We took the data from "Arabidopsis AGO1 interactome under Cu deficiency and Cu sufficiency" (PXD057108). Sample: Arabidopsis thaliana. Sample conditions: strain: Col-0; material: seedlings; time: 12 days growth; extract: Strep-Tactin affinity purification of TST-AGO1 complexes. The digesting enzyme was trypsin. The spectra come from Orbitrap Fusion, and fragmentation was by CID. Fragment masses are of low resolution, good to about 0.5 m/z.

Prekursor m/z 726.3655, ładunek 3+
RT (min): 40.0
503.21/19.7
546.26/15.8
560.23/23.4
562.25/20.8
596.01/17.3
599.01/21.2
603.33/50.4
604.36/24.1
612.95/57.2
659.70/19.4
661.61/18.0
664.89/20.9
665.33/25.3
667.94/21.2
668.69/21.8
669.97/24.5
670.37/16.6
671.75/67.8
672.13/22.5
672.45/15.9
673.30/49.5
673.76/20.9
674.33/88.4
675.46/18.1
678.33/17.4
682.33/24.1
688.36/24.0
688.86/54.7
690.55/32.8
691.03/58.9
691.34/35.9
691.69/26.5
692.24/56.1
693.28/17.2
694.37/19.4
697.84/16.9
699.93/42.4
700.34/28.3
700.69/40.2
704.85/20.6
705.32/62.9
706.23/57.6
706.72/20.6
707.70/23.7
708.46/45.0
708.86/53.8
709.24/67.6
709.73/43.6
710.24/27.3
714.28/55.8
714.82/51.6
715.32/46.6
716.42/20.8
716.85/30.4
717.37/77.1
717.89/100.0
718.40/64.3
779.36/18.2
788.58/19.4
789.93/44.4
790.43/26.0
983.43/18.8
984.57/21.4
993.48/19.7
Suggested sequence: AVIESVTGSSATSNAQAGGNSIR - low, 60%
Assignments: 546.26 [y5], 596.01 [b13^2], 603.33 [y6], 604.36 [y6 M+1], 674.33 [y7], 675.46 [y7 M+1], 682.33 [b7-H2O], 688.36 [b15^2], 700.34 [b7], 789.93 [y17^2]